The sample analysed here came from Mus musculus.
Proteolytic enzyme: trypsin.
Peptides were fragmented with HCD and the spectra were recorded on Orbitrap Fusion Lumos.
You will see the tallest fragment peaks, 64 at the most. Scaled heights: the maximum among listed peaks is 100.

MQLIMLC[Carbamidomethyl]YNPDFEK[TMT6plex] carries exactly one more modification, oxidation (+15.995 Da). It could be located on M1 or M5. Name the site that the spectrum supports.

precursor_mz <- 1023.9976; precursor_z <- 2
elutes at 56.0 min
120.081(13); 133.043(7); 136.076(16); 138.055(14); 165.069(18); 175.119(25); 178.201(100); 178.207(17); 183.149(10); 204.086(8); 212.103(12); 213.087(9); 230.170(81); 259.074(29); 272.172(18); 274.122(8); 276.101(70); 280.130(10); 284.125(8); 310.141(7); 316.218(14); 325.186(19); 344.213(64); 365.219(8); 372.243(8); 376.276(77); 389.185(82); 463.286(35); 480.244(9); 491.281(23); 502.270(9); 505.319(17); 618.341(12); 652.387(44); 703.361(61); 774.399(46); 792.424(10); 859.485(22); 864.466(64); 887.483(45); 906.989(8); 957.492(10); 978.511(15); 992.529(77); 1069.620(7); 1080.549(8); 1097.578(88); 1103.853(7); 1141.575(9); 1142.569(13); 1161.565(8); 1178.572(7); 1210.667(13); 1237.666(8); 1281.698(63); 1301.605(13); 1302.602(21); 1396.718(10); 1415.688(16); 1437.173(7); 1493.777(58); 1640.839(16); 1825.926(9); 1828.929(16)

Site = M1; peptide = M[Oxidation]QLIMLC[Carbamidomethyl]YNPDFEK[TMT6plex]. Placement on M1 fits b2 at 276.101, b3 at 389.185 and b4 at 502.270; placement on M5 does not.

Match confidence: 0.99
Labelled peaks: 389.185 -> b3, 230.170 -> intact tag, 376.276 -> y1, 276.101 -> b2, 864.466 -> y5, 652.387 -> y3, 259.074 -> b2-NH3, 325.186 -> b3-CH4SO, 505.319 -> y2, 136.076 -> Y immonium, 978.511 -> y6, 120.081 -> F immonium, 1142.569 -> y7 iso1, 1301.605 -> y8, 212.103 -> b2-CH4SO, 502.270 -> b4, 1141.575 -> y7, 133.043 -> C(cam) immonium